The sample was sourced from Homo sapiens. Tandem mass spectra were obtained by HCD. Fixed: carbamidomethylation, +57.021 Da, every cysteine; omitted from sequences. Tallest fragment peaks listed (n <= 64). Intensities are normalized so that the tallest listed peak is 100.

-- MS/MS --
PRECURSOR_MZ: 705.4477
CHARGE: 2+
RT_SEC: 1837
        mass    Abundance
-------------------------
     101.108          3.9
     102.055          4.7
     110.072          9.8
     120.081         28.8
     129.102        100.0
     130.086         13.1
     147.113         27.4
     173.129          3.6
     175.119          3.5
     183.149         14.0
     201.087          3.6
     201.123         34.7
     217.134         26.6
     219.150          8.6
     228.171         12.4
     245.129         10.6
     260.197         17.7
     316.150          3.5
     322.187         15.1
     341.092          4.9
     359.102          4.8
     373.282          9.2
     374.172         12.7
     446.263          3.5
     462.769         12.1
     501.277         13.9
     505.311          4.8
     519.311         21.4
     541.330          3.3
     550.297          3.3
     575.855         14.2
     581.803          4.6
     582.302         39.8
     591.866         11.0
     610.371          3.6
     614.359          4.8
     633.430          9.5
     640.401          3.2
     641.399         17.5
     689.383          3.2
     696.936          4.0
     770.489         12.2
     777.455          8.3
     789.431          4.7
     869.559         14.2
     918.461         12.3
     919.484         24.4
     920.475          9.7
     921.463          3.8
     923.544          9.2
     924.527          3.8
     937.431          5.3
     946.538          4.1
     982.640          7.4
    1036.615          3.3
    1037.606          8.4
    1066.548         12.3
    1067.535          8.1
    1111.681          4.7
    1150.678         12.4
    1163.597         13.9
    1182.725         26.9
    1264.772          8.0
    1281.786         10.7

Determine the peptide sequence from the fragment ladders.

The precursor ion at m/z 705.4477 carries charge 2+, so its neutral mass is 1408.881 Da.

y ladder (C-terminus first), start = water + proton (19.018):
y1 147.113: +128.095 = K
y2 260.197: +113.084 = L/I
y3 373.282: +113.085 = L/I
y5 633.430: +260.148 = tentatively F + L/I, order unknown
y6 770.489: +137.059 = H
y7 869.559: +99.070 = V
y8 982.640: +113.081 = L/I
y9 1111.681: +129.041 = E
y10 1182.725: +71.044 = A
y11 1281.786: +99.061 = V
The whole peptide (MH+) lies 128.10 above the last y ion, matching K

b series, read from the N-terminus, beginning at a proton (1.007):
b2 228.171: +227.164 = tentatively K + V, order unknown
b? 541.330: +313.159 = a stretch that the mass alone does not identify
b? 640.401: +99.071 = V
b? 777.455: +137.054 = H
b? 924.527: +147.072 = F
b? 1037.606: +113.079 = L/I
b? 1150.678: +113.072 = L/I
From: last b ion; to: whole peptide (MH+ - H2O); difference: 241.20 = a stretch that the mass alone does not identify

Peptide match KVAELVHFLLLK; calc. mass 1408.881 Da. Caveat: nothing in these steps tells L from I.

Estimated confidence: near certain
Explained peaks: 147.11 y1; 260.20 y2; 373.28 y3; 633.43 y5; 770.49 y6; 869.56 y7; 982.64 y8; 1111.68 y9; 1182.73 y10; 591.87 y10(2+); 1281.79 y11; 641.40 y11(2+); 228.17 b2; 541.33 b5; 640.40 b6; 777.46 b7; 924.53 b8; 462.77 b8(2+); 1037.61 b9; 519.31 b9(2+); 1150.68 b10; 575.86 b10(2+); 129.10 y1-18; 130.09 y1-17; 1264.77 y11-17; 101.11 a1; 696.94 precursor-17(2+); 201.09 int AE; 102.06 Imm-E; 110.07 Imm-H; 120.08 Imm-F